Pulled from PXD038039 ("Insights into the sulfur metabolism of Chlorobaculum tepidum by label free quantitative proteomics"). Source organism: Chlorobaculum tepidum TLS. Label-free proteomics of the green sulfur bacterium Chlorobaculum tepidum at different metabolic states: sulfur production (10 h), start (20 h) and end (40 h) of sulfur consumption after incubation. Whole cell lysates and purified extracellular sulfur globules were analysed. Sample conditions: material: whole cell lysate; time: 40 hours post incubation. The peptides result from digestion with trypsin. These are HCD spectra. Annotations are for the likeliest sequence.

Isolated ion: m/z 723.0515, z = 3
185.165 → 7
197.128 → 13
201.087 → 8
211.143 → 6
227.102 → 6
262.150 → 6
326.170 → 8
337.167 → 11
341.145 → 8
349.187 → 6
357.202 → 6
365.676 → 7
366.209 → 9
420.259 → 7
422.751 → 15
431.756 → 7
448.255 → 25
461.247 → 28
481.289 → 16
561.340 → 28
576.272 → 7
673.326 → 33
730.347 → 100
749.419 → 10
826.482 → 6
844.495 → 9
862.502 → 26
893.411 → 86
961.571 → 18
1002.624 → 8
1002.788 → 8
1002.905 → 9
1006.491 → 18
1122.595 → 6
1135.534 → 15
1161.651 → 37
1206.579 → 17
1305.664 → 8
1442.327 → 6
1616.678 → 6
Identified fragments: y2 at 262.150 | y4 at 461.247 | y5 at 576.272 | y6 at 673.326 | y6++ at 337.167 | y7 at 730.347 | y7++ at 365.676 | y8 at 893.411 | y9 at 1006.491 | y10 at 1135.534 | y11 at 1206.579 | b4 at 349.187 | b5 at 448.255 | b6 at 561.340 | b8 at 749.419 | b9 at 862.502 | b10 at 961.571 | b12 at 1161.651 | b9-H2O at 844.495 | a5 at 420.259 | int(PV) at 197.128 | int(AE) at 201.087 | int(PDQ) at 341.145
Top hit: PGPPVLSTIVAEIYGPDQASR [near certain, 99%]
Elemental formula: C97H155N25O31 | Backbone bonds with an ion: 14 of 20